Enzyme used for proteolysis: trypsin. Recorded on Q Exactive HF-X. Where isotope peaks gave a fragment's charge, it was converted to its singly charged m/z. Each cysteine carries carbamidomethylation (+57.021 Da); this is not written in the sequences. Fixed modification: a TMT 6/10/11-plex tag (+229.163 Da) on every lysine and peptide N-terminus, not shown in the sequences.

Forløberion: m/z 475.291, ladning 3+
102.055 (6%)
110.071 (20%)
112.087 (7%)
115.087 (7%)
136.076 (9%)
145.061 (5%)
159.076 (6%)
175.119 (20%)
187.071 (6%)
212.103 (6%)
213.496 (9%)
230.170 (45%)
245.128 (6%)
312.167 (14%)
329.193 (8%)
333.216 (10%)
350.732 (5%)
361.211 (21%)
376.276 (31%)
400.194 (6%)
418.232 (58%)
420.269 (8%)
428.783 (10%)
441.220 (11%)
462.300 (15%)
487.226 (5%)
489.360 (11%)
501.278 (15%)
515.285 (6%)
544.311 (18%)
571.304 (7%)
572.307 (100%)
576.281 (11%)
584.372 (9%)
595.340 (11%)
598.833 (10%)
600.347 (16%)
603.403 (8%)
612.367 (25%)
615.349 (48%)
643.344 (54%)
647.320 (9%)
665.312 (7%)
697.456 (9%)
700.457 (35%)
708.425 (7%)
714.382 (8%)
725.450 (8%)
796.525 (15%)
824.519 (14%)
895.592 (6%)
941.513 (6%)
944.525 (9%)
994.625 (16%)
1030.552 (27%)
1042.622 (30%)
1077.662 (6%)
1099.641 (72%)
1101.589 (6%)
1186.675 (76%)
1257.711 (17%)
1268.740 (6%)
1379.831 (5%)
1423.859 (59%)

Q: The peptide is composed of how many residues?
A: 11 residues.

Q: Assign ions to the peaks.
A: 175.119 y1+; 329.193 y3+; 501.278 y5+; 600.347 y6+; 612.367 b3+; 725.450 b4+; 824.519 b5+; 462.300 b6++; 994.625 b7+; 312.167 y3-NH3+; 595.340 b3-NH3+; 708.425 b4-NH3+; 1077.662 b8-H2O+; 584.372 a3+; 697.456 a4+; 796.525 a5+; 1423.859 precursor+; 102.055 immonium E; 112.087 immonium R-NH3; 230.170 whole tag

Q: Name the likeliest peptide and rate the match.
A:
- RPEIVVATPGR	0.99

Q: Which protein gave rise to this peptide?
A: ATP-dependent RNA helicase DDX24 (DDX24, Q9GZR7), residues 437 to 447.

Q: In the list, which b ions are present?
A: b3, b4, b5, b6 and b7.

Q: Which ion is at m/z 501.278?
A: The peak at m/z 501.278 is assigned to y5+, which represents the last 5 residues (ATPGR), charge 1+.